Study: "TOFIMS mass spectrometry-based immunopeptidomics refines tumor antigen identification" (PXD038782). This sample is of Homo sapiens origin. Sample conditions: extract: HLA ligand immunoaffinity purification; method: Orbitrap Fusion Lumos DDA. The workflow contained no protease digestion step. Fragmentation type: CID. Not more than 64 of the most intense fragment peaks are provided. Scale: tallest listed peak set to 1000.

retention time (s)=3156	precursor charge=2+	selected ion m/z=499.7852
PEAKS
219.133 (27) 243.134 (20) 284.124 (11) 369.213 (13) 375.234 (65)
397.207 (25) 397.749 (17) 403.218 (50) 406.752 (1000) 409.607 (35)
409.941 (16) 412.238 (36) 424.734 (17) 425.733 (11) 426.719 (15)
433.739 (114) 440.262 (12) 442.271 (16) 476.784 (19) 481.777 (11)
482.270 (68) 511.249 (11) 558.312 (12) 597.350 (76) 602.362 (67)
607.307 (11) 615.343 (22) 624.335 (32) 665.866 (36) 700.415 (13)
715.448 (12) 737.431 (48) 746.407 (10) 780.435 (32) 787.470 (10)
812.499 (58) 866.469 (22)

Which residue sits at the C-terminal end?
L/I, leucine or isoleucine.

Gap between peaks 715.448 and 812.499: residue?
Measured gap 97.051 versus residue mass 97.053: a match to proline (P).

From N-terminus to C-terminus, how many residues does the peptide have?
9 residues long.

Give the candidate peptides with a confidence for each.
DAPLNIRSI
Match probability: 99%
Other contenders: -

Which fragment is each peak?
219.133 y2; 375.234 y3; 602.362 y5; 715.448 y6; 812.499 y7; 406.752 y7++; 442.271 y8++; 284.124 b3; 397.207 b4; 511.249 b5; 624.335 b6; 780.435 b7; 397.749 y7-H2O++; 607.307 b6-NH3; 369.213 a4

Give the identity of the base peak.
m/z 406.752, ion y7++, the last 7 residues (PLNIRSI), charge 2+.

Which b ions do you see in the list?
b3, b4, b5, b6 and b7.

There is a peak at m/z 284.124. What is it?
m/z 284.124 = b3; the first 3 residues (DAP), charge 1+.

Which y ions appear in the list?
y2, y3, y5, y6, y7 and y8.